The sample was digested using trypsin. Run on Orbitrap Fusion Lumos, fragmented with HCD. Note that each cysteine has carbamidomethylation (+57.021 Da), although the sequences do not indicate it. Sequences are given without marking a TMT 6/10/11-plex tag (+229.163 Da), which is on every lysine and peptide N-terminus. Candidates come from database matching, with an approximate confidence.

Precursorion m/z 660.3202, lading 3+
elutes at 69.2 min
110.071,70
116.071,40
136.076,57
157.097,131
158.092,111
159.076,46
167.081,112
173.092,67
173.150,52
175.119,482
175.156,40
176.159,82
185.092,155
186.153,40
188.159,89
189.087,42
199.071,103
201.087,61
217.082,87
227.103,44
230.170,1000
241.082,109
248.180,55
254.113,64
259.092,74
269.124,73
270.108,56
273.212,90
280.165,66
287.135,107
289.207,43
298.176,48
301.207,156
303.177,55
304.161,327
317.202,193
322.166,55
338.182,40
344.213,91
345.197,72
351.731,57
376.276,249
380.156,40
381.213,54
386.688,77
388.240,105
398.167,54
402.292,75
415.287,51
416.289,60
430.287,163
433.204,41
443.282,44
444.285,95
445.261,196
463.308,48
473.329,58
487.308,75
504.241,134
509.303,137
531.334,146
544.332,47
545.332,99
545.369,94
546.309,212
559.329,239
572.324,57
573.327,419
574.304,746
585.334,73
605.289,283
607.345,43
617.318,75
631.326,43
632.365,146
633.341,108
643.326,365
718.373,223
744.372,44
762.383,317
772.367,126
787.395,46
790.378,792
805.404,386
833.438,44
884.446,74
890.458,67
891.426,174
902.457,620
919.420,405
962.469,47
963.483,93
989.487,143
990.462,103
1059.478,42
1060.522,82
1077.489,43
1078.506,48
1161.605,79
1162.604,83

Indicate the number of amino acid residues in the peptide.
The peptide has 17 residues.

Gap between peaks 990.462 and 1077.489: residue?
Observed 87.027, residue mass 87.032, matched to serine (S).

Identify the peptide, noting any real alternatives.
ASGESEEASPSLTAEER (confidence 99%)

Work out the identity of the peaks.
157.097 = SP-CO internal; 158.092 = y1-NH3; 159.076 = AS internal; 167.081 = SP-H2O internal; 173.092 = TA internal; 175.119 = y1; 185.092 = SP internal; 189.087 = ES-CO internal; 199.071 = ES-H2O internal; 201.087 = EA internal; 217.082 = ES internal; 230.170 = intact tag; 241.082 = EE-H2O internal; 259.092 = EE internal; 273.212 = a1; 280.165 = PSL-H2O internal; 287.135 = y2-NH3; 298.176 = PSL internal; 301.207 = b1; 304.161 = y2; 388.240 = b2; 433.204 = y3; 445.261 = b3; 504.241 = y4; 546.309 = a4; 574.304 = b4; 605.289 = y5; 643.326 = b5-H2O; 718.373 = y6; 762.383 = a6; 772.367 = b6-H2O; 787.395 = y7-H2O; 790.378 = b6; 805.404 = y7; 884.446 = y8-H2O; 891.426 = a7; 902.457 = y8; 919.420 = b7; 962.469 = a8; 989.487 = y9; 990.462 = b8; 1059.478 = b9-H2O; 1060.522 = y10; 1077.489 = b9

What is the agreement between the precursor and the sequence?
Referenced to the computed m/z of 660.3183, the error is +2.9 ppm.